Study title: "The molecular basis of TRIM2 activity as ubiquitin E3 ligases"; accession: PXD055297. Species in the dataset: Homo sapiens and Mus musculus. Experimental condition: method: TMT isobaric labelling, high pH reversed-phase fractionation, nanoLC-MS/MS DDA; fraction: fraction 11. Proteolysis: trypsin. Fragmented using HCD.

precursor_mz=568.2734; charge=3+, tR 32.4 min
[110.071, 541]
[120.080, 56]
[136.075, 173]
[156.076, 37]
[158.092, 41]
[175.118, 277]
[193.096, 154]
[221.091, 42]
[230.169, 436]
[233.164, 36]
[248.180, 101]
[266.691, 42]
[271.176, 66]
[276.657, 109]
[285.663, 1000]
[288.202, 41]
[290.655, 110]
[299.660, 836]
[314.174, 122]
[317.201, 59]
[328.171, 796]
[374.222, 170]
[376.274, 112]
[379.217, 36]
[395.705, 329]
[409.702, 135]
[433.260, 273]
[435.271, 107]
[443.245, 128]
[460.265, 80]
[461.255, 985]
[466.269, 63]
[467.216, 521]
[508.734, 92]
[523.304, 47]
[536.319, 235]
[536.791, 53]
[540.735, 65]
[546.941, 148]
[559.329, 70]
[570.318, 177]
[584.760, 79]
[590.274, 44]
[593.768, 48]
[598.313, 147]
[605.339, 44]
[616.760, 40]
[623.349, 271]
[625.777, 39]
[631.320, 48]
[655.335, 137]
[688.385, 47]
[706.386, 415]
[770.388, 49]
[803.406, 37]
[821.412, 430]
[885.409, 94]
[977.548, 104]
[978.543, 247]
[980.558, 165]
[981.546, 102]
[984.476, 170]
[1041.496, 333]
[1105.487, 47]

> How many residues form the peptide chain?
Number of residues: 13.

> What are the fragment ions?
y(1)	175.12
y(2)	288.20
y(3)	435.27
y(4)	536.32
y(5)	623.35
y(6)	770.39
y(7)	885.41
y(9)	1105.49
b(1)	317.20
b(2)	374.22
b(3)	461.26
b(4)	598.31
b(4)^2	299.66
b(5)	655.34
b(5)^2	328.17
b(6)^2	409.70
b(7)^2	467.22
b(8)^2	540.74
y(1)-NH3	158.09
y(2)-NH3	271.18
y(5)-H2O	605.34
y(6)-CH4SO	706.39
y(7)-CH4SO	821.41
y(8)-CH4SO	984.48
y(9)-CH4SO	1041.50
b(3)-H2O	443.25
b(4)-H2O^2	290.66
a(3)	433.26
a(4)	570.32
prec-CH4SO^3	546.94
GY-CO internal	193.10
GY internal	221.09
imm(H)	110.07
imm(F)	120.08
imm(Y)	136.08
intact tag	230.17

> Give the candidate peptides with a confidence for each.
(+229.16)-SGSHGYDM(+15.99)STFIR
Estimated confidence: 99%

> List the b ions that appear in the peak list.
b1, b2, b3, b4, b5, b6, b7 and b8.

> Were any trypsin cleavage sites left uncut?
None.